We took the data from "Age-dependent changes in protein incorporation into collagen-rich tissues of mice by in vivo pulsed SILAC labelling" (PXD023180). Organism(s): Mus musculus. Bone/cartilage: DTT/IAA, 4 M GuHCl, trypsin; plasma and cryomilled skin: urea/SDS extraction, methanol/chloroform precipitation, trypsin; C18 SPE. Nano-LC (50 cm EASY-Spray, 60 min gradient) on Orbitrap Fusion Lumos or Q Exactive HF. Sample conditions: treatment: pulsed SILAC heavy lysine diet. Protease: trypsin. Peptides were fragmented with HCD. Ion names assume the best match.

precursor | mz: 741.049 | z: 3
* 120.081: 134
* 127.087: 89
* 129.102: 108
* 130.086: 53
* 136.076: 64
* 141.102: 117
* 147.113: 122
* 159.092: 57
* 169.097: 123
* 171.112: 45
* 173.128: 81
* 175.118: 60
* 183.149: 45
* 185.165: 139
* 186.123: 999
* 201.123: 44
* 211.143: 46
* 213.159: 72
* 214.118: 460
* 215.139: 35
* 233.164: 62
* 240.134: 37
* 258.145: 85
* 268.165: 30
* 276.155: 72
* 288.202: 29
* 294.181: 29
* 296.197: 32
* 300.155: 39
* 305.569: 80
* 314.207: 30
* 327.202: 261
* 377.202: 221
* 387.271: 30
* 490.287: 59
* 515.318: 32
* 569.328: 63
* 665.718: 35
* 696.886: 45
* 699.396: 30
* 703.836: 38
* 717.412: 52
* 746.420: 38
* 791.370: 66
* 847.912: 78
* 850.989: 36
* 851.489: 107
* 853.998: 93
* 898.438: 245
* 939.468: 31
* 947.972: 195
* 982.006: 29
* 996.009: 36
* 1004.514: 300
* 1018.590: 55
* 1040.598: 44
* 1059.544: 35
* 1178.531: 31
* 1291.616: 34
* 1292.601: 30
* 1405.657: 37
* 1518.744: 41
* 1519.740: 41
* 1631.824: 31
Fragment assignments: 147.113 (y1), 276.155 (y2), 377.202 (y3), 490.287 (y4), 717.412 (y6), 791.370 (y13++), 847.912 (y14++), 898.438 (y15++), 947.972 (y16++), 1004.514 (y17++), 214.118 (b2), 327.202 (b3), 129.102 (y1-H2O), 130.086 (y1-NH3), 258.145 (y2-H2O), 699.396 (y6-H2O), 996.009 (y17-NH3++), 186.123 (a2), 173.128 (internal-VT-CO), 185.165 (internal-VL-CO), 201.123 (internal-VT), 213.159 (internal-VL), 215.139 (internal-TL), 296.197 (internal-LVT-H2O), 314.207 (internal-LVT), 136.076 (Y immonium)
Suggested sequence: NVLVTLYERDEGN[Deamidated]NLLTEK
Match confidence: probable
Share of listed intensity explained: 67% | Cleavages seen: 10 of 18 | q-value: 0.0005 | Source protein: SPARC (Sparc, P07214) | Precursor neutral mass: 2220.125 Da | Residues the ladder does not order: N1-V2, Y7-N13, N14-L15